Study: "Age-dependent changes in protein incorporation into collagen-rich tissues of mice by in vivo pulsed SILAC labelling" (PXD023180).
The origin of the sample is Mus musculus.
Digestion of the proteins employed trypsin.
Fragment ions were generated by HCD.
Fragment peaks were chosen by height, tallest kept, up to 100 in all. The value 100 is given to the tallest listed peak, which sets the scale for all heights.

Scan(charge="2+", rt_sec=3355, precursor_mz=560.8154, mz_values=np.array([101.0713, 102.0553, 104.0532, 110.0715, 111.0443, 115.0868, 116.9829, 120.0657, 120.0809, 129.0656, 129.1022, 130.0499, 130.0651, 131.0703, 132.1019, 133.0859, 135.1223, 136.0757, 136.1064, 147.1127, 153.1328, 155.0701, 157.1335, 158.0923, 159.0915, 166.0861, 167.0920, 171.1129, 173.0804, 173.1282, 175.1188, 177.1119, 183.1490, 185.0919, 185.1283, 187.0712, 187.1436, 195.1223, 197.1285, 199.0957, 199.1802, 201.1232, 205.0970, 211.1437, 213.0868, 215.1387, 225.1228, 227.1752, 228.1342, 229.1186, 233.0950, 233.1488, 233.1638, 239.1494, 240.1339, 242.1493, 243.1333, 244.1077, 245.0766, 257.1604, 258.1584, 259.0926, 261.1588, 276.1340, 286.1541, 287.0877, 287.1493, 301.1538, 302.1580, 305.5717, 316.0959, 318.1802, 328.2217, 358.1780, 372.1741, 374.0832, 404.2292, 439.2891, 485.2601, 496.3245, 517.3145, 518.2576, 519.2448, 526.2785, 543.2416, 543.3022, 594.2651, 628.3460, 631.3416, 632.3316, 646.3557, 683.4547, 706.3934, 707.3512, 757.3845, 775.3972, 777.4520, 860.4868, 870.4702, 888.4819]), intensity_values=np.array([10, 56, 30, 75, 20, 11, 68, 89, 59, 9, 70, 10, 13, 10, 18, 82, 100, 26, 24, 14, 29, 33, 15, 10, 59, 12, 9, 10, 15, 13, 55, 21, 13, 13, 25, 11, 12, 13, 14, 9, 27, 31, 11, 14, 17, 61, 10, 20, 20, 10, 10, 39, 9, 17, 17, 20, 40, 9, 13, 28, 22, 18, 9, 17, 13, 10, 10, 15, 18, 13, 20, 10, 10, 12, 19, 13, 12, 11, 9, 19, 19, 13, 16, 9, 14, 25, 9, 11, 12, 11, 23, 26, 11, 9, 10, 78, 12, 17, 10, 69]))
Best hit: KQFLEELLT
Probability: 0.99
Modifications: none
Chemical formula: C52H85N11O16
Intensity explained: 30%
Bond coverage: 7 of 8
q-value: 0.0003
Order not fixed by the main ion series: K1-Q2
Explained peaks: 120.0657 (y1+) | 775.3972 (b6+) | 888.4819 (b7+) | 215.1387 (y2-H2O+) | 120.0809 (Imm-F) | 102.0553 (y1-H2O+) | 233.1488 (y2+) | 257.1604 (b2+) | 646.3557 (b5+) | 372.1741 (int. LEE) | 517.3145 (b4+) | 240.1339 (b2-NH3+) | 860.4868 (a7+) | 239.1494 (b2-H2O+) | 519.2448 (int. FLEE) | 518.2576 (int. QFLE) | 404.2292 (b3+) | 628.3460 (b5-H2O+) | 757.3845 (b6-H2O+) | 328.2217 (y3-H2O+) | 870.4702 (b7-H2O+) | 101.0713 (Imm-Q) | 485.2601 (int. LEEL)